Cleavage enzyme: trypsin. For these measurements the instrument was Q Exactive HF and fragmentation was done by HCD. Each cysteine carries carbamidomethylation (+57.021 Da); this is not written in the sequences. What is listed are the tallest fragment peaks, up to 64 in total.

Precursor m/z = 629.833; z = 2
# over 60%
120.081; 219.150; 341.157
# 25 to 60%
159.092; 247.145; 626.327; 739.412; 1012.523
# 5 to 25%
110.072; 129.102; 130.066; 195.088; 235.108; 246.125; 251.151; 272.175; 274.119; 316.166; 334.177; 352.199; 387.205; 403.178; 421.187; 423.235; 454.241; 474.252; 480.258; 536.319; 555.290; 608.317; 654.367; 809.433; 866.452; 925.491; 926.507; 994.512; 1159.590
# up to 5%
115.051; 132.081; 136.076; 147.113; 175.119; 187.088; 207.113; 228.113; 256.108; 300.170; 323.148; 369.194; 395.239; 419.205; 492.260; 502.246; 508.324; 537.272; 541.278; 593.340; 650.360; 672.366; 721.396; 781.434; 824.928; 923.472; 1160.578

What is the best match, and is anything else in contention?
VFSWLATLHGGA (confidence 0.99)

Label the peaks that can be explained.
341.157 [y4+], 454.241 [y5+ +L], 555.290 [y6+ +T], 626.327 [y7+ +A], 739.412 [y8+ +L], 925.491 [y9+ +W], 1012.523 [y10+ +S], 1159.590 [y11+ +F], 247.145 [b2+ +VF], 334.177 [b3+ +S], 323.148 [y4-H2O+], 608.317 [y7-H2O+], 721.396 [y8-H2O+], 994.512 [y10-H2O+], 316.166 [b3-H2O+], 502.246 [b4-H2O+], 219.150 [a2+], 115.051 [int. GG], 195.088 [int. HG], 207.113 [int. FS-CO], 235.108 [int. FS], 246.125 [int. SW-CO], 251.151 [int. LH], 256.108 [int. SW-H2O], 272.175 [int. WL-CO], 274.119 [int. SW], 300.170 [int. WL], 352.199 [int. TLH], 369.194 [int. SWL-H2O], 387.205 [int. SWL], 403.178 [int. FSW-H2O], 421.187 [int. FSW], 423.235 [int. ATLH], 110.072 [imm(H)], 120.081 [imm(F)], 159.092 [imm(W)]

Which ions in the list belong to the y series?
y4, y5, y6, y7, y8, y9, y10 and y11.

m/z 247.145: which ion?
The peak at m/z 247.145 comes from b2+, that is, the first 2 residues (VF), charge 1+.

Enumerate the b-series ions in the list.
b2 and b3.

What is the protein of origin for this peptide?
Cytochrome c oxidase subunit 1 (mt-co1, Q9MIY8), residues 320 to 331.